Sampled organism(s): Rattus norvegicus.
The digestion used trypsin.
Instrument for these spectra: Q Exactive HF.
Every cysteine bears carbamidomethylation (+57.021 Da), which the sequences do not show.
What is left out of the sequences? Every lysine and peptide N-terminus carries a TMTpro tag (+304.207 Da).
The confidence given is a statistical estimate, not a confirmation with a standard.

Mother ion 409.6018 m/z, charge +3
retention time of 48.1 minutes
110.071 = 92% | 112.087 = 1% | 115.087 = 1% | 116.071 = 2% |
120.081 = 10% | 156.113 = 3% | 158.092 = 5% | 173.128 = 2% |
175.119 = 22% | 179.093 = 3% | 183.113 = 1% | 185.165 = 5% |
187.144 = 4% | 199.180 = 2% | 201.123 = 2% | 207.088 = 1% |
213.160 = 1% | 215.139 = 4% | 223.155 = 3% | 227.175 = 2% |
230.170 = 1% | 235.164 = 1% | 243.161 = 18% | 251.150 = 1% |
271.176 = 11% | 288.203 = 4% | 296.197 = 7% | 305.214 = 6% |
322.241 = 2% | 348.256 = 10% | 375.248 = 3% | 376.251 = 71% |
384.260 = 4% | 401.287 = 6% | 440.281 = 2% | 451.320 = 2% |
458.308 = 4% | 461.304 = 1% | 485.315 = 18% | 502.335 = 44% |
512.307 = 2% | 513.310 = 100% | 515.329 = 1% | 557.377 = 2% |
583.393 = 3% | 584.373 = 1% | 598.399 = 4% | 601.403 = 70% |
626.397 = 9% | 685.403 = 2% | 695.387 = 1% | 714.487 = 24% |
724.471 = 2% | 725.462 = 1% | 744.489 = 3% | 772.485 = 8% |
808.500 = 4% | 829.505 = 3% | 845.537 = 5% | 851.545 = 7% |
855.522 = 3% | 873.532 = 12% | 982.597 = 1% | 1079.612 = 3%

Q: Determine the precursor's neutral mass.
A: The calculation (m/z − 1.00728) × 3 returns 1225.784 Da.

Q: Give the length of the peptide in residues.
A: Residues: 8.

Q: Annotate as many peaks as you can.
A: 175.119 y1 | 288.203 y2 | 401.287 y3 | 502.335 y4 | 601.403 y5 | 714.487 y6 | 851.545 y7 | 376.251 b1 | 513.310 b2 | 626.397 b3 | 725.462 b4 | 158.092 y1-NH3 | 271.176 y2-NH3 | 384.260 y3-NH3 | 583.393 y5-H2O | 584.373 y5-NH3 | 808.500 b5-H2O | 348.256 a1 | 485.315 a2 | 598.399 a3 | 173.128 VT-CO internal | 183.113 VT-H2O internal | 185.165 IV-CO internal | 187.144 TL-CO internal | 199.180 LL-CO internal | 201.123 VT internal | 213.160 IV internal | 215.139 TL internal | 223.155 HI-CO internal | 227.175 LL internal | 251.150 HI internal | 110.071 imm H | 112.087 imm R-NH3 | 305.214 tag ion

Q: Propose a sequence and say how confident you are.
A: AHIVTLLR
How sure: confident
Alternative assignments: none

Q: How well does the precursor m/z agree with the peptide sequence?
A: The m/z should be 409.6017 in theory, so the error is +0.4 ppm.

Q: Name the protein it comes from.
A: Probable phospholipid-transporting ATPase IIB (Atp9b, D4ABB8), residues 855 to 862.

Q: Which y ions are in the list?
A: y1, y2, y3, y4, y5, y6 and y7.

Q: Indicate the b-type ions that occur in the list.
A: b1, b2, b3 and b4.